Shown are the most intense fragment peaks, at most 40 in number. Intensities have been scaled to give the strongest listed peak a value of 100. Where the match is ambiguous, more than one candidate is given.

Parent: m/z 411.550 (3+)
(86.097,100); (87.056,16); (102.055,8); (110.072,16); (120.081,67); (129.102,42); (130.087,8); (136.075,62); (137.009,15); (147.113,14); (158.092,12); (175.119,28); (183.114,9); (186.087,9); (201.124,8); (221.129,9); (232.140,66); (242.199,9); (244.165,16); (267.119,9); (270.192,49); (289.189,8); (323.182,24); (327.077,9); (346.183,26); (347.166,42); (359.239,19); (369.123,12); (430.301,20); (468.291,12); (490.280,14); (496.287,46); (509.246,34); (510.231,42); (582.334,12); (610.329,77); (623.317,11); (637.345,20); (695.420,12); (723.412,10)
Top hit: RLPENLYN(+0.98)GR [99%]
Chemical formula: C53H85N17O17; Theoretical neutral mass: 1231.6309 Da; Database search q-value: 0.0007; Residues whose order the peaks leave open: R1-L2, P3-E4
Peak annotations:
(86.097,100) <imm L/I>; (87.056,16) <imm N>; (102.055,8) <imm E>; (110.072,16) <unassigned>; (120.081,67) <unassigned>; (129.102,42) <unassigned>; (130.087,8) <unassigned>; (136.075,62) <imm Y>; (137.009,15) <unassigned>; (147.113,14) <unassigned>; (158.092,12) <y1-NH3>; (175.119,28) <y1>; (183.114,9) <unassigned>; (186.087,9) <unassigned>; (201.124,8) <unassigned>; (221.129,9) <unassigned>; (232.140,66) <y2>; (242.199,9) <a2>; (244.165,16) <unassigned>; (267.119,9) <unassigned>; (270.192,49) <b2>; (289.189,8) <unassigned>; (323.182,24) <unassigned>; (327.077,9) <unassigned>; (346.183,26) <unassigned>; (347.166,42) <y3>; (359.239,19) <unassigned>; (369.123,12) <unassigned>; (430.301,20) <unassigned>; (468.291,12) <a4>; (490.280,14) <unassigned>; (496.287,46) <b4>; (509.246,34) <unassigned>; (510.231,42) <y4>; (582.334,12) <a5>; (610.329,77) <b5>; (623.317,11) <y5>; (637.345,20) <unassigned>; (695.420,12) <a6>; (723.412,10) <b6>

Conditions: The study covers Macaca mulatta and Rattus norvegicus. Sample conditions: material: dorsolateral prefrontal cortex; time: 19.5 years of age; age group: aged, low tau phosphorylation; extract: heat-stable fraction, total lysate (unenriched). Proteins were subjected to digestion with trypsin. Which instrument? Q Exactive.